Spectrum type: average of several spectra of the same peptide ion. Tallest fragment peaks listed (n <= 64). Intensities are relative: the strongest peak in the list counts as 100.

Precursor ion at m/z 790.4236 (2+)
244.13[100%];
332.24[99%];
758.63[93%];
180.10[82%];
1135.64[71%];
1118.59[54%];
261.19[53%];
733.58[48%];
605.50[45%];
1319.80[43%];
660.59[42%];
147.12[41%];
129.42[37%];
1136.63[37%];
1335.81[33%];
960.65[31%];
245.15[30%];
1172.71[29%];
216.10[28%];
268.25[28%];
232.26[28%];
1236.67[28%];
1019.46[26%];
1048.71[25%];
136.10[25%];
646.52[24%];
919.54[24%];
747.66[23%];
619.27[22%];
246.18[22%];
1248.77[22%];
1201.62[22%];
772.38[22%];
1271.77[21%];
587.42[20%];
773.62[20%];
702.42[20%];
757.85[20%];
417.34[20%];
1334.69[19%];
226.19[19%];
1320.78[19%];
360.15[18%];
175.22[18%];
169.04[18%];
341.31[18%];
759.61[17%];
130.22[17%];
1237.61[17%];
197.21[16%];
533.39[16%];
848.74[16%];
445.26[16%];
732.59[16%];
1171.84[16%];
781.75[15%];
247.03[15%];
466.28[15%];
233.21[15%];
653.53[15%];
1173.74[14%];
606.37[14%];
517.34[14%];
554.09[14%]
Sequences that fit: {"LM[Oxidation]ALSEADKPYVVK": "99%"}
Chemical formula: C71H118N16O22S
Cleavages seen: 9 of 13
Stretches of unproven order: L1-M2, A7-D8, P10-V12
Interpreted peaks:
| m/z | ion |
|---|---|
| 136.10 | imm. Y |
| 147.12 | y1 |
| 261.19 | b2 |
| 332.24 | b3 |
| 417.34 | a4 |
| 445.26 | b4 |
| 587.42 | y5-H2O |
| 605.50 | y5 |
| 606.37 | y5 M+1 |
| 660.59 | y12++ |
| 733.58 | y6 |
| 781.75 | prec-H2O++ |
| 919.54 | y8 |
| 1048.71 | y9 |
| 1118.59 | y10-NH3 |
| 1135.64 | y10 |
| 1136.63 | y10 M+1 |
| 1248.77 | y11 |
| 1319.80 | y12 |
| 1320.78 | y12 M+1 |
| 1334.69 | b12 |

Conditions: The analysed material came from Zea mays. Note that fragmentation was by HCD. Fragment m/z values are accurate only to about 0.5.